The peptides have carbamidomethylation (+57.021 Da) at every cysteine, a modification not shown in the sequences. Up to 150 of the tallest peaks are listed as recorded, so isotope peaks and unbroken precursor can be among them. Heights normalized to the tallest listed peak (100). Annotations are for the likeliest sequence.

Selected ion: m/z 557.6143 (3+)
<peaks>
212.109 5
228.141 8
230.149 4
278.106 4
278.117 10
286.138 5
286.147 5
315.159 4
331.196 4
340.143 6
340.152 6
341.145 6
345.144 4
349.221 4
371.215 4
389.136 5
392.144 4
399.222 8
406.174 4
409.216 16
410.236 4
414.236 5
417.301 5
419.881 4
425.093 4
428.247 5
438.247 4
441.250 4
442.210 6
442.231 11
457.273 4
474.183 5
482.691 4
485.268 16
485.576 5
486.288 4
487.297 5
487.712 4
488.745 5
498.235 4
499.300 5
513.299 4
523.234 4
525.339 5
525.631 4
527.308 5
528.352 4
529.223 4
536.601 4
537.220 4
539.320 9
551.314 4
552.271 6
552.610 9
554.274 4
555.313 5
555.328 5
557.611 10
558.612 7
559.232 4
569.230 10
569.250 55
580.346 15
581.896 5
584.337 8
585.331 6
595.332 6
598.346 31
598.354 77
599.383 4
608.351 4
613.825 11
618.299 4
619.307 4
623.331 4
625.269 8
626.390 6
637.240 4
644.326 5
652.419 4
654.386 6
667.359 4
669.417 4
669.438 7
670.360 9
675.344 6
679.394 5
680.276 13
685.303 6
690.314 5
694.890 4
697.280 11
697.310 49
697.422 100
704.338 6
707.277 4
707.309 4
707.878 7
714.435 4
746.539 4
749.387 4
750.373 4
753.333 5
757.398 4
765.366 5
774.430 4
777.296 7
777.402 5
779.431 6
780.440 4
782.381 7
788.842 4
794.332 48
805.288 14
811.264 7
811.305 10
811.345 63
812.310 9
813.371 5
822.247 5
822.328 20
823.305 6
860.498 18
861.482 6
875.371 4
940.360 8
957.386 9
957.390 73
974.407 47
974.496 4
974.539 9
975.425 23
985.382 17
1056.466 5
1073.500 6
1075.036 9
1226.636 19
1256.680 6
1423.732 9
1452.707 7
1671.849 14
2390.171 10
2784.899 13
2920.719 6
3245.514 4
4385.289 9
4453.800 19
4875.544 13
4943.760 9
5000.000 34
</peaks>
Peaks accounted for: 409.216 y3 +YAR, 569.250 y4 +C, 697.310 y5 +Q, 811.345 y6 +N, 406.174 y6(2+), 974.407 y7 +Y, 487.712 y7(2+), 1073.500 y8 +V, 414.236 b4, 485.268 b5 +A, 598.354 b6 +L, 697.422 b7 +V, 349.221 b7(2+), 860.498 b8 +Y, 974.539 b9 +N, 680.276 y5-NH3, 794.332 y6-NH3, 957.390 y7-NH3, 1056.466 y8-NH3, 580.346 b6-H2O, 704.338 b12-H2O(2+), 457.273 a5, 557.611 parent(3+), 286.138 internal DVA, 399.222 internal DVAL
ID: AKDVALVYNQCYAR (confident, 99%)
Monoisotopic mass: 1669.8246 Da
Mass error: -2.1 ppm
Bond coverage: 8 of 13

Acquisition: The origin of the sample is Oryza sativa. Anti-Flag co-immunoprecipitation from ZH11/pAct::DNR1-Flag rice extract, 3xFlag peptide elution, SDS-PAGE, in-gel trypsin digestion; nanoLC (UltiMate 3000) Q-Exactive HF-X DDA, Mascot search. Sample conditions: strain: Zhonghua 11; genotype: pAct::DNR1-Flag transgenic; treatment: anti-Flag co-immunoprecipitation of DNR1-Flag; extract: anti-Flag immunoprecipitate, gel band. Peptides were produced with trypsin as the protease. MS/MS fragmentation: CID.